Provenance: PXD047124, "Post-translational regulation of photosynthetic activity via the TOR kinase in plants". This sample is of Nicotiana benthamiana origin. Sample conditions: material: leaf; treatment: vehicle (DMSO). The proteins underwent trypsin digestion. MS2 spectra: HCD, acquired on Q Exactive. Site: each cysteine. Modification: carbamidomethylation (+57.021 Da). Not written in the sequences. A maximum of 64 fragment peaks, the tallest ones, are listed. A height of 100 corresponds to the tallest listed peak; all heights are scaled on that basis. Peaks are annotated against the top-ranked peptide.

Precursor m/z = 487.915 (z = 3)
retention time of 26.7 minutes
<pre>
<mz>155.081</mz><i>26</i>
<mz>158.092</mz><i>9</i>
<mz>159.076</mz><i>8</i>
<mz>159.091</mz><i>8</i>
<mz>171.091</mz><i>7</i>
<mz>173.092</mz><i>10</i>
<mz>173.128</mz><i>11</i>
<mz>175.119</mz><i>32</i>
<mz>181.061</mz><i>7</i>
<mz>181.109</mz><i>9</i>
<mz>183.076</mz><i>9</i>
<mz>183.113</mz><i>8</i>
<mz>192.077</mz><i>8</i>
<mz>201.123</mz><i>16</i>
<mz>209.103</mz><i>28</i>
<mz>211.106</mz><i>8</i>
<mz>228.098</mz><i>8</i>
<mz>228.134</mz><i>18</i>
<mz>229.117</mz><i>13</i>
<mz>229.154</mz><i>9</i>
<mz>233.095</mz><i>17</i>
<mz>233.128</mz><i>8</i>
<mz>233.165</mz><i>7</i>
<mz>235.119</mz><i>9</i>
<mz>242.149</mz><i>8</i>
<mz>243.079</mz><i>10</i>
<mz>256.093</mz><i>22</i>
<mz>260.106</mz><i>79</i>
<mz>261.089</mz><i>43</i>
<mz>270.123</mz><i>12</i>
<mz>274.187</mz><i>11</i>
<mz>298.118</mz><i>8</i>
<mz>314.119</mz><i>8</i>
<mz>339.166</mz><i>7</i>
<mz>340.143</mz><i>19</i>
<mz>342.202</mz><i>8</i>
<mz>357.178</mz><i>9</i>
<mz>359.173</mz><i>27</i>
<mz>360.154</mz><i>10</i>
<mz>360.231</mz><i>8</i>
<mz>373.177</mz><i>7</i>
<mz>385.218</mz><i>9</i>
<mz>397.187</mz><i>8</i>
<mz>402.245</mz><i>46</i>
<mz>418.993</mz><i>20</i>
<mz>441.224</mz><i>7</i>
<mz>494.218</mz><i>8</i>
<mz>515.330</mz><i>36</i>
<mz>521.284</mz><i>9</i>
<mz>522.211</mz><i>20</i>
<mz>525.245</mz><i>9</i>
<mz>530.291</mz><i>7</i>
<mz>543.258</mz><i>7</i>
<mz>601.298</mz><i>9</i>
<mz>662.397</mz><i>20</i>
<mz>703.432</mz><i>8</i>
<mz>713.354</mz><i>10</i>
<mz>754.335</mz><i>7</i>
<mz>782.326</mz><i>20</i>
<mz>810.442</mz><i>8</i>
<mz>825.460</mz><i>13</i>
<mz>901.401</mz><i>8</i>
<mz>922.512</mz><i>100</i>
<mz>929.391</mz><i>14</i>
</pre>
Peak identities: y7 = 922.51, y3 = 402.25, y4 = 515.33, y1 = 175.12, b7-H2O = 782.33, b5-H2O = 522.21, y5 = 662.40, MAH internal = 340.14, b8-H2O = 929.39, y6 = 825.46, y2 = 274.19, a2 = 173.09, y1-NH3 = 158.09, b2-H2O = 183.08, y3-NH3 = 385.22, b3-H2O = 314.12, y8^2+ = 530.29
Ranking:
1. EAMAHPYFLQVR (99%)
Elemental formula: C67H100N18O17S; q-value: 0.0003; Observed mass: 1460.723 Da; Stretches of unproven order: E1-A4